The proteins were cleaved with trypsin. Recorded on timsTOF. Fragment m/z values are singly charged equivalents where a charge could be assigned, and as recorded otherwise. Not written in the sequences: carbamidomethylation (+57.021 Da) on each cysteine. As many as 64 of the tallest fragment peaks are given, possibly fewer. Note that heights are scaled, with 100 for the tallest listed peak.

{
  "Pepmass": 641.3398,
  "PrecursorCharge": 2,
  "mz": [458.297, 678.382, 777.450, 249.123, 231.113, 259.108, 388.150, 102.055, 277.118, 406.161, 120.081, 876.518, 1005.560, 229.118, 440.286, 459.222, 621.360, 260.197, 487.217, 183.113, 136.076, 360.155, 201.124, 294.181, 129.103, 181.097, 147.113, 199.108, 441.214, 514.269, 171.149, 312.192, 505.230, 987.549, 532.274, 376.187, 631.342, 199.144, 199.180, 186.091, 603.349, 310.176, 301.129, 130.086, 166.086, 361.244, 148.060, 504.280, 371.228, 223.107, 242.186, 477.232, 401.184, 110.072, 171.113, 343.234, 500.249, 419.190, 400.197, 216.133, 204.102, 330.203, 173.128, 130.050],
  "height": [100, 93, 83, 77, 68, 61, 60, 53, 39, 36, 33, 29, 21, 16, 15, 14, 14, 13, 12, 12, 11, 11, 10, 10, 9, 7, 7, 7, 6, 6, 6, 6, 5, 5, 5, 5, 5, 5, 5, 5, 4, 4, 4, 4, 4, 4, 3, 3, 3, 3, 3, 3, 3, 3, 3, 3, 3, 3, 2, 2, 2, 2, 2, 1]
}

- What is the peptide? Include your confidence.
  EFEVVGYPTLK
Confidence in the match: 0.99

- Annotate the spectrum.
  458.297: y4; 678.382: y6; 777.450: y7; 249.123: a2; 259.108: b2-H2O; 388.150: b3-H2O; 102.055: a1; 277.118: b2; 406.161: b3; 120.081: imm. F; 876.518: y8; 1005.560: y9; 229.118: internal EV; 440.286: y4-H2O; 621.360: y5; 260.197: y2; 487.217: b4-H2O; 136.076: imm. Y; 201.124: internal EV-CO; 294.181: internal PTL-H2O; 129.103: y1-H2O; 181.097: internal PT-H2O; 147.113: y1; 199.108: internal PT; 171.149: internal VV-CO; 312.192: internal PTL; 505.230: b4; 987.549: y9-H2O; 376.187: internal FEV; 199.144: internal VV; 603.349: y5-H2O; 130.086: y1-NH3; 361.244: y3; 242.186: y2-H2O; 477.232: a4; 171.113: internal PT-CO; 343.234: y3-H2O; 419.190: internal GYPT

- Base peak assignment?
  The peak at m/z 458.297 belongs to y4, i.e. the last 4 residues (PTLK), charge 1+.

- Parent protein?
  Protein disulfide-isomerase A2 (Pdia2, D3Z6P0), residues 114 to 124.

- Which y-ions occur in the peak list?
  y1, y2, y3, y4, y5, y6, y7, y8 and y9.